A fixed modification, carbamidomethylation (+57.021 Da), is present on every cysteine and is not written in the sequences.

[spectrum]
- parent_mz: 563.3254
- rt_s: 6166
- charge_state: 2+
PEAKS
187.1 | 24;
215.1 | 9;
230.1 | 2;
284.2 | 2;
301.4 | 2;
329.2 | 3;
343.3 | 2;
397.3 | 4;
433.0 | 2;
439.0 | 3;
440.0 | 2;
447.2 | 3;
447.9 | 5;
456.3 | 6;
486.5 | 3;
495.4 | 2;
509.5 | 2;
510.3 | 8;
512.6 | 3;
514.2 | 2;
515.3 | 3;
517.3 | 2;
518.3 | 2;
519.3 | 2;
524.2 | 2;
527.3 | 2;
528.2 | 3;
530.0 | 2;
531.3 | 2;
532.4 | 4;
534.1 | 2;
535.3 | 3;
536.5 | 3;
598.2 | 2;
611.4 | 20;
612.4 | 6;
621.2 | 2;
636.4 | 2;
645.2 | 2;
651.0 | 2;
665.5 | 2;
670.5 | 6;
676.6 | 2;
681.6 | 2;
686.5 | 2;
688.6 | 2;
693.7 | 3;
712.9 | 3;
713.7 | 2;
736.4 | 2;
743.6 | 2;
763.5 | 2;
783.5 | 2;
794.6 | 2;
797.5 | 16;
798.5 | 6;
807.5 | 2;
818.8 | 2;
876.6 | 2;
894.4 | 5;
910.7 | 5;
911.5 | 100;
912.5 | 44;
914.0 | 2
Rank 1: TINWTLLEK(+8.01) [99%]
Theoretical neutral mass: 1124.6321 Da
Error: +3.7 ppm
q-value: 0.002
Taxon: Homo sapiens
Observed mass: 1124.636 Da
Peak annotations: y2 284.2, y3 397.3, y4 510.3, y5 611.4, y6 797.5, y7 911.5, y7^2+ 456.3, b2 215.1, b3 329.2, b4 515.3, y7-NH3 894.4, a2 187.1, y5 isotope 612.4, y6 isotope 798.5, y7 isotope 912.5

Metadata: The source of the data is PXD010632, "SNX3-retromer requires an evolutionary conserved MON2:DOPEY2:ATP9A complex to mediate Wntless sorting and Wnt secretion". The sample is from Homo sapiens. Sample details: strain: RPE-1; material: cell lysate; extract: GFP nanotrap immunoprecipitation; silac channels: GFP (light), GFP-SNX3 (medium), GFP-SNX12 (heavy). The sample was digested using trypsin. Measured on LTQ Orbitrap Velos (CID). Fragment masses are of low resolution, good to about 0.5 m/z.